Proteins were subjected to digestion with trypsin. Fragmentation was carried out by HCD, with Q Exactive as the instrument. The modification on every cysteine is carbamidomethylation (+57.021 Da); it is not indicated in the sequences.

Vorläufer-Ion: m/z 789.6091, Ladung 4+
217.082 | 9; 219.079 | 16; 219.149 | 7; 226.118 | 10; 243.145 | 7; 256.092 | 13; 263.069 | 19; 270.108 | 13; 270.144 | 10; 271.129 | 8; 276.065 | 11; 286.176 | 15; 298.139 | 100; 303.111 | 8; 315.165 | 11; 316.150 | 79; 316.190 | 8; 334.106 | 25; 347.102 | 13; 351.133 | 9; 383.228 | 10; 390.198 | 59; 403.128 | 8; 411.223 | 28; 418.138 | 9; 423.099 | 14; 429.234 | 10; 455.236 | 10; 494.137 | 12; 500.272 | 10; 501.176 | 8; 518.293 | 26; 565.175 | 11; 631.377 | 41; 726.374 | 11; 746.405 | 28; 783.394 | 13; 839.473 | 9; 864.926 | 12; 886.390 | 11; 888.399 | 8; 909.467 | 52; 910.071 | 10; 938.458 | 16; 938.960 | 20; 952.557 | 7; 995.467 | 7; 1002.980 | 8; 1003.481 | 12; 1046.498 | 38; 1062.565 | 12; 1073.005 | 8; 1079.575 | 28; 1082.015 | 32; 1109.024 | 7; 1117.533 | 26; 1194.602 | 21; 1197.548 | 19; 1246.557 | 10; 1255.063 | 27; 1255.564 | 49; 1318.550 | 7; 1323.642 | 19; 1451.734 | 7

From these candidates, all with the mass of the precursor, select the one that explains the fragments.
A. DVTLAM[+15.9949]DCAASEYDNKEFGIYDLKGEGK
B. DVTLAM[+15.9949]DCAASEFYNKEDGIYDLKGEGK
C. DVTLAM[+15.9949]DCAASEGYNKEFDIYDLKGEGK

B, namely DVTLAM[+15.9949]DCAASEFYNKEDGIYDLKGEGK. Number of matched b and y ions: 18 for A, 24 for B and 17 for C.

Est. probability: 0.99
Ion assignments: 390.198 y4, 518.293 y5 +K, 631.377 y6 +L, 316.190 y6++, 746.405 y7 +D, 909.467 y8 +Y, 455.236 y8++, 1079.575 y10 +GI, 1194.602 y11 +D, 1323.642 y12 +E, 1451.734 y13 +K, 726.374 y13++, 783.394 y14++ +N, 864.926 y15++ +Y, 938.458 y16++ +F, 1002.980 y17++ +E, 1046.498 y18++ +S, 1082.015 y19++ +A, 1117.533 y20++ +A, 1197.548 y21++ +C, 1255.063 y22++ +D, 316.150 b3 +DVT, 429.234 b4 +L, 500.272 b5 +A, 315.165 y3-H2O, 1073.005 y19-H2O++, 1109.024 y20-NH3++, 1246.557 y22-NH3++, 298.139 b3-H2O, 411.223 b4-H2O, 217.082 internal SE, 219.079 internal AM[+15.9949], 243.145 internal NK, 263.069 internal M[+15.9949]D, 276.065 internal DC, 286.176 internal TLA, 303.111 internal CAA, 334.106 internal AM[+15.9949]D, 347.102 internal DCA, 418.138 internal DCAA, 423.099 internal M[+15.9949]DC, 494.137 internal AM[+15.9949]DC, 938.960 y16++ 13C, 1003.481 y17++ 13C, 1255.564 y22++ 13C